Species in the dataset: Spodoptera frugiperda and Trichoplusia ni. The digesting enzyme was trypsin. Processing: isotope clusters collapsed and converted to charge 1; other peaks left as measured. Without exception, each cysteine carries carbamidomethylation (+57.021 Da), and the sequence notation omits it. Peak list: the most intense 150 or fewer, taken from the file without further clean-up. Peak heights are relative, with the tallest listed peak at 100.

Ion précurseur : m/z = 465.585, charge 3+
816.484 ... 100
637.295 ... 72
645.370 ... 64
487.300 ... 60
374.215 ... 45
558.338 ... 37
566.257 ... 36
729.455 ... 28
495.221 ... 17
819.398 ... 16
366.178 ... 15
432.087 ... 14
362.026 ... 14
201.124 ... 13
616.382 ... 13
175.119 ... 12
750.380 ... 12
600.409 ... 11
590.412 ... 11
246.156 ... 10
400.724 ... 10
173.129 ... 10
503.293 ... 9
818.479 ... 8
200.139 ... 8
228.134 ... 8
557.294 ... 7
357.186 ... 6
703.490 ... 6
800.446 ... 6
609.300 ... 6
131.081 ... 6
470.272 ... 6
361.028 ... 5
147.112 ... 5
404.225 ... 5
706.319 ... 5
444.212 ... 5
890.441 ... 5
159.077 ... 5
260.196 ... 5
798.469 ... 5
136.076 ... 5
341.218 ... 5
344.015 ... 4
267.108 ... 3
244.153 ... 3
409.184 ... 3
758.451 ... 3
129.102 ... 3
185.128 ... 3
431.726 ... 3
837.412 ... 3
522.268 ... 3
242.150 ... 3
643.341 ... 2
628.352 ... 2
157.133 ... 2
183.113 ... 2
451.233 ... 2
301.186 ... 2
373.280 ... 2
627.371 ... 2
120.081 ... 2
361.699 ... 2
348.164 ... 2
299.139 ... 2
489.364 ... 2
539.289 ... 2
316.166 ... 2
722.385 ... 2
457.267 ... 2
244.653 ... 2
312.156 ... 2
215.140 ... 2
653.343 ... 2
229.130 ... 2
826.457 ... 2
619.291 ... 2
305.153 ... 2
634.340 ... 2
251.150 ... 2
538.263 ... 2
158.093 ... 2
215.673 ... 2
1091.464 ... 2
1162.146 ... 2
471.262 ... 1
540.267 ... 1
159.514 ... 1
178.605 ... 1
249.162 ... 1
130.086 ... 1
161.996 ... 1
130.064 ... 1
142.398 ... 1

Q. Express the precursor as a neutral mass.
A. Computed: 1393.733 Da. Method: (m/z − 1.00728) × 3.

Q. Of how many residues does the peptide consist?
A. 13 residues long.

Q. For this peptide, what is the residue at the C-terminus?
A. Arginine, i.e. R.

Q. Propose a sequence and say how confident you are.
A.
#1 DLHEAALSALQAR (99%)

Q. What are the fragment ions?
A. 175.119 is y1; 246.156 is y2; 374.215 is y3; 487.300 is y4; 244.153 is y4++; 558.338 is y5; 645.370 is y6; 758.451 is y7; 366.178 is b3; 495.221 is b4; 566.257 is b5; 637.295 is b6; 750.380 is b7; 837.412 is b8; 158.093 is y1-NH3; 229.130 is y2-NH3; 357.186 is y3-NH3; 470.272 is y4-NH3; 348.164 is b3-H2O; 619.291 is b6-H2O; 819.398 is b8-H2O; 890.441 is b9-H2O; 201.124 is a2; 538.263 is a5; 609.300 is a6; 722.385 is a7; 131.081 is internal SA-CO; 157.133 is internal AL-CO; 159.077 is internal SA; 185.128 is internal AL; 242.150 is internal LQ; 251.150 is internal LH; 267.108 is internal HE; 409.184 is internal HEAA; 451.233 is internal LHEA; 244.653 is y4++ iso1

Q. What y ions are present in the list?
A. y1, y2, y3, y4, y5, y6 and y7.